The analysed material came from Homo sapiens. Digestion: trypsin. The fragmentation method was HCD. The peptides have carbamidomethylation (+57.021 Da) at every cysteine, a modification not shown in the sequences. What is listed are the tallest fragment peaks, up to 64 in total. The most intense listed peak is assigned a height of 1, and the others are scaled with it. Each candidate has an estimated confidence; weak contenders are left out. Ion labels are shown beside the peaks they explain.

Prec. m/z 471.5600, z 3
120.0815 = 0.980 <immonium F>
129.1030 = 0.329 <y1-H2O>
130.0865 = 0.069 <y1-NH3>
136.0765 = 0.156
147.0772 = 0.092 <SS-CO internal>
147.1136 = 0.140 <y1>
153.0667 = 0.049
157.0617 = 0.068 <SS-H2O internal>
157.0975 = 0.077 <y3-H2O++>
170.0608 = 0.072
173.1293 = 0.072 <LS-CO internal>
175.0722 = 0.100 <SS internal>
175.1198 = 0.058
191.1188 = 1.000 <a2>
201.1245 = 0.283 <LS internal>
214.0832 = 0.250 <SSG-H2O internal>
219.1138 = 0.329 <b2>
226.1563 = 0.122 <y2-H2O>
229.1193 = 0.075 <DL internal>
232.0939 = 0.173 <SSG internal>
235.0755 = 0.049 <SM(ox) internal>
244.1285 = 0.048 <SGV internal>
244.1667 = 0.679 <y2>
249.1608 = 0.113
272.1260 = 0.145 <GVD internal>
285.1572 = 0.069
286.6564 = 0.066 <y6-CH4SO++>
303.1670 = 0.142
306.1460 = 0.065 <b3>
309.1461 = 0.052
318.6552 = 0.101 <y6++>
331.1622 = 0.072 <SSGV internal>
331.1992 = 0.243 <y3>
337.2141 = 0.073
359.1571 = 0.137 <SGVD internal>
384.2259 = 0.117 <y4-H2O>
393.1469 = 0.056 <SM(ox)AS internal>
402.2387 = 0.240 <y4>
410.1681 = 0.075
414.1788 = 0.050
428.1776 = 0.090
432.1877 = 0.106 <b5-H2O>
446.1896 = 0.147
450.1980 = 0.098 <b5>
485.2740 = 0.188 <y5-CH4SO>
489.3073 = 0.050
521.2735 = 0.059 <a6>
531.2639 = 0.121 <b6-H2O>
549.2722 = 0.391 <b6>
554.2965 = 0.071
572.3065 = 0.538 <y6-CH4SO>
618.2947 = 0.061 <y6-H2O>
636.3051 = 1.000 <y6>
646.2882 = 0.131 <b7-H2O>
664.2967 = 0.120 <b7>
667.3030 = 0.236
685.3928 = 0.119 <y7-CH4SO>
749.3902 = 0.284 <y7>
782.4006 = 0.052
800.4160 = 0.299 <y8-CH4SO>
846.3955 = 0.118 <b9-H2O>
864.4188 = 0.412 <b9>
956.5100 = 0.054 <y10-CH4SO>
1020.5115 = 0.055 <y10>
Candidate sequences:
1. AFSSGVDLSM(ox)ASPK - fairly confident, 90%
Molecular formula: C60H97N15O22S; Bond coverage: 12 of 13; Precursor neutral mass: 1411.658 Da